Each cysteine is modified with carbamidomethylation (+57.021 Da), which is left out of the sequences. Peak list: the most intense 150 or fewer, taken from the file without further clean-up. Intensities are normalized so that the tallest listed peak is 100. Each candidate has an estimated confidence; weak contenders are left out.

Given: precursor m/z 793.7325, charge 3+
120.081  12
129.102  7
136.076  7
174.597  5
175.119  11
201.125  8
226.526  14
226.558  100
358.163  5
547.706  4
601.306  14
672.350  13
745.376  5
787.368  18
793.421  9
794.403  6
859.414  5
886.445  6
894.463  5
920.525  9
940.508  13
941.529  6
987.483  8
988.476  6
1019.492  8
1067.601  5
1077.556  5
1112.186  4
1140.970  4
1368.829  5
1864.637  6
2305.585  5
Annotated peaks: 175.119 = y(1), 601.306 = y(6), 672.350 = y(7), 787.368 = y(8), 886.445 = y(9), 987.483 = y(10), 358.163 = b(3), 201.125 = a(2), 120.081 = imm. F, 136.076 = imm. Y
Sequence: EVEELGYQAIFLTVDAPASGNR (prob. 0.90)
Molecular formula: C105H163N27O36; Precursor mass error: +0.1 ppm; Share of listed intensity explained: 30%; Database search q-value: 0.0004; Protein: L-lactate dehydrogenase (cytochrome) (FOMPIDRAFT_70027, S8EGK0); Location: 143-164; Precursor neutral mass: 2378.176 Da; Order not shown by the fragments: E1-E3, E4-L12, P17-N21

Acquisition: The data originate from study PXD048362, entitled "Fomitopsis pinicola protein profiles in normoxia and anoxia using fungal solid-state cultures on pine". Sample organism: Fomitopsis pinicola. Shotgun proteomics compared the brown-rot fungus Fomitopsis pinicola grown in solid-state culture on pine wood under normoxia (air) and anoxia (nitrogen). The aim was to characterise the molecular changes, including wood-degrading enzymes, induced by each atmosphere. Digestion protease: trypsin. The experiment used Orbitrap Exploris 480 as its mass spectrometer.